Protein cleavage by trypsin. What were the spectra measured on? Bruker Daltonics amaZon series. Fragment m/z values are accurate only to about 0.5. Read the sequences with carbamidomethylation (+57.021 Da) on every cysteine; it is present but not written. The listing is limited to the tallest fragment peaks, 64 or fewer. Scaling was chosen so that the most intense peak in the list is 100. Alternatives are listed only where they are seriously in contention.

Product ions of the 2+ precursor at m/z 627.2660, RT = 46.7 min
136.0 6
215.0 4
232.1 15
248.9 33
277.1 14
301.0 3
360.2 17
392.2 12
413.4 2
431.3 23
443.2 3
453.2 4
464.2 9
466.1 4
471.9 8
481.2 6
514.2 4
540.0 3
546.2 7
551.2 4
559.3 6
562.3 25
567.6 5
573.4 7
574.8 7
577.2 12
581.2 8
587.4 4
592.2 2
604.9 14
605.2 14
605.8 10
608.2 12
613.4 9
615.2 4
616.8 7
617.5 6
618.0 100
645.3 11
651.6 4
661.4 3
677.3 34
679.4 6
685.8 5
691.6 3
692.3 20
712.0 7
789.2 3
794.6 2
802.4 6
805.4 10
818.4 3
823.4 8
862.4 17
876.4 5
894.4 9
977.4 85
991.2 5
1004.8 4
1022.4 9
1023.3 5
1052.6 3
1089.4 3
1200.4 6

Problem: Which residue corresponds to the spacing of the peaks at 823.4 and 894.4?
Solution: Observed 71.0, residue mass 71.0, matched to alanine (A).

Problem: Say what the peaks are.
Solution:
215.0,y2-NH3
232.1,y2
277.1,b2
360.2,y3
392.2,b3
431.3,y4
559.3,b5-H2O
562.3,y5
577.2,b5
618.0,prec-H2O 2+
677.3,y6
692.3,b6
805.4,y7
823.4,b7
862.4,y8
876.4,b8-H2O
894.4,b8
977.4,y9
1022.4,b9
1023.3,b9 M+1

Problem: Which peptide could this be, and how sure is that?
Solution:
1. YIDGQDMAQGR, 0.99

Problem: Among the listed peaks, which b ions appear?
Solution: b2, b3, b5, b6, b7, b8 and b9.

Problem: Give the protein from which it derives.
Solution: 4Fe-4S dicluster domain-containing protein (dnm_090980, A0A975BWC6), residues 483 to 493.

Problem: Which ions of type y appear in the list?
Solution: y2, y3, y4, y5, y6, y7, y8 and y9.